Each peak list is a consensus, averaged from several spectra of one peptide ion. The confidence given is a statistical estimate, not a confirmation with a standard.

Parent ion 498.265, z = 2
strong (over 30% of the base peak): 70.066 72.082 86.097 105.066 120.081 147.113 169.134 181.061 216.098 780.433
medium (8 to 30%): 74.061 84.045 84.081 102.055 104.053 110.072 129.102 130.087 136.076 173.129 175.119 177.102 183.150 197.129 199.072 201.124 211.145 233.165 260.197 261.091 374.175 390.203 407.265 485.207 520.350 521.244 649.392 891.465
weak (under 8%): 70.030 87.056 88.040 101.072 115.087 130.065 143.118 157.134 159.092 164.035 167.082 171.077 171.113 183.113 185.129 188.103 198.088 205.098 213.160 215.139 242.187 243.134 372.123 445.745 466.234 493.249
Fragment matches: 147.113 -> y1, 260.197 -> y2, 407.265 -> y3, 520.350 -> y4, 649.392 -> y5, 780.433 -> y6, 216.098 -> b2, 129.102 -> y1-H2O, 130.087 -> y1-NH3, 242.187 -> y2-H2O, 891.465 -> y7-NH3, 445.745 -> y7-H2O++, 198.088 -> b2-H2O, 199.072 -> b2-NH3, 188.103 -> a2, 215.139 -> int EI-CO, 243.134 -> int EI, 261.091 -> int ME, 374.175 -> int MEI, 390.203 -> int EIF, 521.244 -> int MEIF, 84.045 -> imm E-H2O, 84.081 -> imm K-NH3, 86.097 -> imm L/I, 101.072 -> imm Q, 102.055 -> imm E, 104.053 -> imm M, 120.081 -> imm F
Leading candidate: SQMEIFIK (99%)
Elemental formula: C45H74N10O13S; Calculated monoisotopic mass: 994.5158 Da; Protein match: Holliday junction branch migration complex subunit RuvB (ruvB, P0A812); Order not fixed by the main ion series: S1-Q2

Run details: Derived from Escherichia coli. Ions fragmented via HCD.